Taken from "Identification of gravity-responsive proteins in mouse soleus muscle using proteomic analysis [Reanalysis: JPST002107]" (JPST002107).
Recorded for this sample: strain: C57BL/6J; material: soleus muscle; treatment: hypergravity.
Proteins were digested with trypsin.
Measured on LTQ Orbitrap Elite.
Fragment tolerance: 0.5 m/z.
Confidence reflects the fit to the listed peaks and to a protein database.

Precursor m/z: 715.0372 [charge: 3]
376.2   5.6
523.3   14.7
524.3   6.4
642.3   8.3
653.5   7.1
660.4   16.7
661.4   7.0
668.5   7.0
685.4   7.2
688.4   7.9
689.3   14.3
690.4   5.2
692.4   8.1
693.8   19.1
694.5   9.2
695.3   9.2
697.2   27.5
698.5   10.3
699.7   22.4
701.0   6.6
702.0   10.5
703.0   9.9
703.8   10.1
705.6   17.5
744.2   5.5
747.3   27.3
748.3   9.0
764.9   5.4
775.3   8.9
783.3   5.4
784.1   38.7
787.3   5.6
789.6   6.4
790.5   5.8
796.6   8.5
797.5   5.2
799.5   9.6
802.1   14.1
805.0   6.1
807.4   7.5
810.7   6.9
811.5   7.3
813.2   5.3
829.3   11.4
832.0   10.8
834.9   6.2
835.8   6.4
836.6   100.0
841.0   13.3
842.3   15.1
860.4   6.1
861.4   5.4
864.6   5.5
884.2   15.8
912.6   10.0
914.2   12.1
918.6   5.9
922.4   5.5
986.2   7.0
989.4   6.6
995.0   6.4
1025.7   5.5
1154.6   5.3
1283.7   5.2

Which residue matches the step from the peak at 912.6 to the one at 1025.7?
The spacing of 113.1 matches leucine or isoleucine (L/I), whose residue mass is 113.1.

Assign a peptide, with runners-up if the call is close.
  VSIPRDIMIEELSHFSNR [0.99]

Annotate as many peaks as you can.
* 376.2 = y3
* 523.3 = y4
* 524.3 = y4 13C
* 642.3 = b11²⁺ or y5-H2O
* 660.4 = y5
* 661.4 = y5 13C
* 668.5 = b6
* 747.3 = y6
* 748.3 = y6 13C
* 802.1 = b14-H2O²⁺
* 860.4 = y7
* 912.6 = b8
* 989.4 = y8
* 1025.7 = b9
* 1154.6 = b10
* 1283.7 = b11

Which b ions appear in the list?
b6, b8, b9, b10 and b11.

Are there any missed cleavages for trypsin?
The count is 1, after R5.

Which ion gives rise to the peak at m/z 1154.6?
The peak at m/z 1154.6 is the ion b10, which here means the first 10 residues (VSIPRDIMIE), charge 1+.

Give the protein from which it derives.
Myozenin-2 (Myoz2, Q9JJW5), residues 36 to 53.